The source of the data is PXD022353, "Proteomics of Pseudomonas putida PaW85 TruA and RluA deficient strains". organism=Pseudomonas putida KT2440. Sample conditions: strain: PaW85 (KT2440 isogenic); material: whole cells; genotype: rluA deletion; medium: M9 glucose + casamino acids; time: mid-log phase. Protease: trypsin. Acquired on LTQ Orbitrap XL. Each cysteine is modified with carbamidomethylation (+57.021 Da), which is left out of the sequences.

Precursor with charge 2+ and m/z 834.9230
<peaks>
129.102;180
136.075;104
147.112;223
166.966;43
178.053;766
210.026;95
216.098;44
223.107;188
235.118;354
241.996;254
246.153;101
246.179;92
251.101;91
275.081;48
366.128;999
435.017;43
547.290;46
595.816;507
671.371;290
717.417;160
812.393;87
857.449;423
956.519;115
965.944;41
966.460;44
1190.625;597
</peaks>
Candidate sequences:
- SYDIPHVWPNDVVK, 99%
Mods: none
Precursor mass error: +0.4 ppm
Share of listed intensity explained: 72%
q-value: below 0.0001
From protein: Ribonuclease R (rnr, Q88DE6)
Protein positions: 234-247
Organism: Pseudomonas putida
Measured neutral mass: 1667.831 Da
Marked peaks:
| m/z | ion |
|---|---|
| 129.102 | y1-H2O |
| 136.075 | imm(Y) |
| 147.112 | y1 |
| 223.107 | a2 |
| 235.118 | internal PH |
| 246.179 | y2 |
| 251.101 | b2 |
| 366.128 | b3 |
| 547.290 | y9 2+ |
| 595.816 | y10 2+ |
| 671.371 | y6 |
| 812.393 | b7 |
| 857.449 | y7 |
| 956.519 | y8 |
| 1190.625 | y10 |